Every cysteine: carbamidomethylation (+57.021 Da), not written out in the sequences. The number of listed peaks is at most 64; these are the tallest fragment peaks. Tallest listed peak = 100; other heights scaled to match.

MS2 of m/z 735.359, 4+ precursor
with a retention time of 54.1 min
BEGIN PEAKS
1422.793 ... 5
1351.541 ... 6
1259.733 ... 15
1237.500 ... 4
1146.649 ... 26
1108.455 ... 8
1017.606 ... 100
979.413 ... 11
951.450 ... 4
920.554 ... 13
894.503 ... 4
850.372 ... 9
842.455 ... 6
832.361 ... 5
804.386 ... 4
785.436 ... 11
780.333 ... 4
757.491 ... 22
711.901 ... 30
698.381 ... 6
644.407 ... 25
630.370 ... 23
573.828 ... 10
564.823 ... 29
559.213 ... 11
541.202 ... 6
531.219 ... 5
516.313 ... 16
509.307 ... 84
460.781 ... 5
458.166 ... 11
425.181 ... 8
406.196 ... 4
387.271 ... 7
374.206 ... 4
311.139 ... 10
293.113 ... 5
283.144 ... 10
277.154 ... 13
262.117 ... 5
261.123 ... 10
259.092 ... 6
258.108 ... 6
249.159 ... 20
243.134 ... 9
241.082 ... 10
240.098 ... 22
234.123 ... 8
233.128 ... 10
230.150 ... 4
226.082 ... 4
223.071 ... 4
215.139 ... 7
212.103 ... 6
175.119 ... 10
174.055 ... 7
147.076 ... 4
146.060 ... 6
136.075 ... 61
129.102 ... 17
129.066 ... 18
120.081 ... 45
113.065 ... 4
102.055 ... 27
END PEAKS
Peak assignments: 175.12 is y1 +R, 387.27 is y3 +VI, 516.31 is y4 +E, 644.41 is y5 +K, 757.49 is y6 +L, 920.55 is y7 +Y, 460.78 is y7^2+, 1017.61 is y8 +P, 509.31 is y8^2+, 1146.65 is y9 +E, 573.83 is y9^2+, 1259.73 is y10 +L, 630.37 is y10^2+, 1422.79 is y11 +Y, 711.90 is y11^2+, 785.44 is y12^2+ +F, 842.46 is y13^2+ +N, 258.11 is b2 +EQ, 564.82 is y9-18^2+, 240.10 is b2-18, 241.08 is b2-17, 458.17 is b3-18, 559.21 is b4-18, 850.37 is b6-18, 979.41 is b7-18, 1108.46 is b8-18, 1237.50 is b9-18, 1351.54 is b10-18, 102.06 is a1, 215.14 is int LE-28, 230.15 is int TK, 233.13 is int PY-28, 234.12 is int NF-28, 243.13 is int LE, 249.16 is int YL-28, 259.09 is int EE, 261.12 is int PY, 262.12 is int NF, 277.15 is int YL, 283.14 is int FY-28, 293.11 is int YE, 311.14 is int FY, 374.21 is int PYL, 406.20 is int YLE, 425.18 is int NFY, 120.08 is immonium F, 136.08 is immonium Y
Proposed peptide: EQW(+31.99)TKYEEENFYLEPYLKEVIR, 90%
Molecular formula: C136H196N30O43 | Calculated mass: 2937.4073 Da | Cleavages seen: 13 of 21 | Protein: Cytochrome b-c1 complex subunit 7 (UQCRB, P14927) | Protein's organism: Homo sapiens | Measured neutral mass: 2937.407 Da | Stretches of unproven order: E1-Q2, W3-E9, V20-I21

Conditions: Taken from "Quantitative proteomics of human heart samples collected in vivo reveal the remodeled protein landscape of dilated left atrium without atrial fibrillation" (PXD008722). This sample is of Homo sapiens origin. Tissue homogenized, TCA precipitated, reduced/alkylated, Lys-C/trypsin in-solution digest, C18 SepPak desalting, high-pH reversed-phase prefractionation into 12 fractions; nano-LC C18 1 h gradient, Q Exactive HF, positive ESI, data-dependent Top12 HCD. Sample conditions: material: right atrium biopsy; clinical group: mitral valve regurgitation; fraction: 11. The enzyme used for digestion was trypsin. Fragmentation used: HCD.